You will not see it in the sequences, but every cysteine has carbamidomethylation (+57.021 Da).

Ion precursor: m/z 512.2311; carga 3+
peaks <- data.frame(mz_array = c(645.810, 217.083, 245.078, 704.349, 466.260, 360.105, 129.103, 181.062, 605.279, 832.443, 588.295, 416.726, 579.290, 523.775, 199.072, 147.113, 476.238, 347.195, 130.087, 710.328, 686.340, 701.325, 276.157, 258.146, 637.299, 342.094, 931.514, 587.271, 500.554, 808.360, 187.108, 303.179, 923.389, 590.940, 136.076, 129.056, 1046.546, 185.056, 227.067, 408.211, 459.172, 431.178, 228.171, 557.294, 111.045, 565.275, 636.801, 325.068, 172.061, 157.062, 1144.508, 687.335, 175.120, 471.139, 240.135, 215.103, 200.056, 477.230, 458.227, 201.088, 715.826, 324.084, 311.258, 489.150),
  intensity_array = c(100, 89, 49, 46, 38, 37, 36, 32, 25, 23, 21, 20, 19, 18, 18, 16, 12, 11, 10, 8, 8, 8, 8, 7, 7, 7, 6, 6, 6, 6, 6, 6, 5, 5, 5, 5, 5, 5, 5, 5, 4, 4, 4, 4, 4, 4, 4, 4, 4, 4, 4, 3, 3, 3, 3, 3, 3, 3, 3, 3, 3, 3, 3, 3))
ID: DEDEDVKVEEAEK [confident]
Modified residues: none
Calculated monoisotopic mass: 1533.6682 Da
Precursor mass error: +2.1 ppm
Share of listed intensity explained: 82%
Source protein: NBPF family member NBPF3 (NBPF3, Q9H094)
Measured neutral mass: 1533.671 Da
Order taken from the database: none
Annotated peaks: 147.113: y1, 276.157: y2, 347.195: y3, 476.238: y4, 605.279: y5, 704.349: y6, 832.443: y7, 416.726: y7^2, 931.514: y8, 466.260: y8^2, 1046.546: y9, 523.775: y9^2, 588.295: y10^2, 645.810: y11^2, 710.328: y12^2, 245.078: b2, 360.105: b3, 489.150: b4, 129.103: y1-18, 130.087: y1-17, 258.146: y2-18, 458.227: y4-18, 587.271: y5-18, 686.340: y6-18, 408.211: y7-17^2, 579.290: y10-18^2, 636.801: y11-18^2, 637.299: y11-17^2, 701.325: y12-18^2, 227.067: b2-18, 342.094: b3-18, 471.139: b4-18, 217.083: a2, 187.108: int(DV-28), 201.088: int(EA), 215.103: int(DV), 228.171: int(VK), 459.172: int(DEDV)

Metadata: In terms of species, the sample is from Homo sapiens. For these spectra the fragmentation method was HCD.